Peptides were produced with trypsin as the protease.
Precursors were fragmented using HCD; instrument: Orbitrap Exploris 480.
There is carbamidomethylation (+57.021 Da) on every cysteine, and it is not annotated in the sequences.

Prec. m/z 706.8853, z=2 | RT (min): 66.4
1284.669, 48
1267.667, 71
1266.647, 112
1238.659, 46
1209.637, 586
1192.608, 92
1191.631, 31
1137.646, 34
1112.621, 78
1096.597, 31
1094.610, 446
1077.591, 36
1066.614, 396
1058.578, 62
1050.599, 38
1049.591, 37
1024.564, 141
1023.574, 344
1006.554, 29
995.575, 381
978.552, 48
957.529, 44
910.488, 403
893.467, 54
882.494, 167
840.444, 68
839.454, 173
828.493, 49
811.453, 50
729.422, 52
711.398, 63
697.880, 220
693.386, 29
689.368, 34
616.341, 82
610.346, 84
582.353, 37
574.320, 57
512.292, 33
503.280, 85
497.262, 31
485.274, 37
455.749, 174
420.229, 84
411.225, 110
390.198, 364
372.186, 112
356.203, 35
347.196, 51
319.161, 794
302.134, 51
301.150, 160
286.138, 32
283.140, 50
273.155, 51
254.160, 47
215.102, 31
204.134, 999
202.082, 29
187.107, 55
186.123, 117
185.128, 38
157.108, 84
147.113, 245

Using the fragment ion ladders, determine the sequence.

Since the precursor at m/z 706.8853 has charge 2+, its neutral mass is 1411.756 Da.

The y ions, taken from the C-terminus, build up from water plus a proton (19.018):
y1 147.113: +128.095 = K
y2 204.134: +57.021 = G
y3 319.161: +115.027 = a gap consistent with D
y4 390.198: +71.037 = A
y5 503.280: +113.082 = L/I
y6 574.320: +71.040 = A
Delta (MH+ - last y): 838.44 = a gap, not read here

b series, N-terminal end first, starting from the mass of a proton (1.007):
b2 254.160: +253.153 = possibly P + R (order not shown)
b4 497.262: +243.102 = possibly D + K, or D + Q, or E + N, or G + W (order not shown)
b5 610.346: +113.084 = L/I
b6 711.398: +101.052 = T
b7 839.454: +128.056 = Q
b8 910.488: +71.034 = A
b9 1023.574: +113.086 = L/I
b10 1094.610: +71.036 = A
b11 1209.637: +115.027 = a gap consistent with D
b12 1266.647: +57.010 = G
(MH+ - H2O) less the final b ion: 128.11 = K

Result: [253.153][243.102]LTQALA[115.027]GK, incomplete where a mass is shown. L = Leu or Ile.

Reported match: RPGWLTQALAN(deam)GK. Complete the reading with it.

253.153: RP, 253.154 by calculation
243.102: GW, 243.101 by calculation
115.027: N(deam), 115.027 by calculation
Total: 1411.757 Da calculated, 1411.756 Da from the precursor.

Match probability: 99%
Peak assignments: y1 147.113; AL internal 185.128; y2-H2O 186.123; y2-NH3 187.107; y2 204.134; b2 254.160; y3-H2O 301.150; y3-NH3 302.134; y3 319.161; b6-H2O++ 347.196; b6++ 356.203; y4-H2O 372.186; y4 390.198; b7-H2O++ 411.225; b7++ 420.229; b8++ 455.749; b4 497.262; y5 503.280; b9++ 512.292; y6 574.320; a5 582.353; b5 610.346; b6-H2O 693.386; parent-H2O++ 697.880; b6 711.398; a7 811.453; b7 839.454; a8 882.494; b8-NH3 893.467; b8 910.488; a9 995.575; b9-NH3 1006.554; b9 1023.574; a10 1066.614; b10-NH3 1077.591; b10 1094.610; b11-H2O 1191.631; b11-NH3 1192.608; b11 1209.637; y12-H2O 1238.659; b12 1266.647